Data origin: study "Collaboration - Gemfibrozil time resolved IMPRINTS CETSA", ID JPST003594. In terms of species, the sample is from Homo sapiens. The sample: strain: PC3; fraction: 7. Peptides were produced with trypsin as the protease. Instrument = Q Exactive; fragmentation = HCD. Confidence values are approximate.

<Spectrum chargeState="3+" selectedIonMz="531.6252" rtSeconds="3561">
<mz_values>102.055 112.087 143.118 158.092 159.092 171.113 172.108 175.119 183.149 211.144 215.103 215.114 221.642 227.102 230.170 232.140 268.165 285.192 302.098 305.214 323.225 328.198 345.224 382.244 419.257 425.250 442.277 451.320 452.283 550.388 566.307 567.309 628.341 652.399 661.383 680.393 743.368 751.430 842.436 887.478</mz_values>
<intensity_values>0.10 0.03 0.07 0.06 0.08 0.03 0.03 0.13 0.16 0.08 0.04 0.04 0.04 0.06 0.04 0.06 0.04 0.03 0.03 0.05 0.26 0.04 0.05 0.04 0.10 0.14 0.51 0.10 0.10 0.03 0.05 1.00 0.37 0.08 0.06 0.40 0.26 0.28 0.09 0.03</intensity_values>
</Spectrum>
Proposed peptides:
1. (tmtpro)-FDIAVDGEPLGR: 99%
Modified residues: a TMTpro tag on the N-terminus; Elemental formula: C65[13C]7H114N16[15N]2O22; Mass error: +0.4 ppm; Intensity explained: 84%; Cleavages seen: 10 of 11; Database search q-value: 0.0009; Source protein: Peptidyl-prolyl cis-trans isomerase A (PPIA, P62937); Protein positions: 8-19; Peptide ends: one end was not made by the enzyme; Order not shown by the fragments: G7-E8
Peak assignments: immonium E (102.055) | immonium R-17 (112.087) | int(AV-28) (143.118) | y1-17 (158.092) | int(AV) (171.113) | y1 (175.119) | int(PL-28) (183.149) | int(PL) (211.144) | int(VD) (215.103) | y2-17 (215.114) | y4^2+ (221.642) | int(EP) (227.102) | y2 (232.140) | int(PLG) (268.165) | int(DGE) (302.098) | whole tag (305.214) | y3-17 (328.198) | y3 (345.224) | y4-17 (425.250) | y4 (442.277) | b1 (452.283) | b2 (567.309) | y6 (628.341) | a3 (652.399) | b3 (680.393) | y7 (743.368) | b4 (751.430) | y8 (842.436)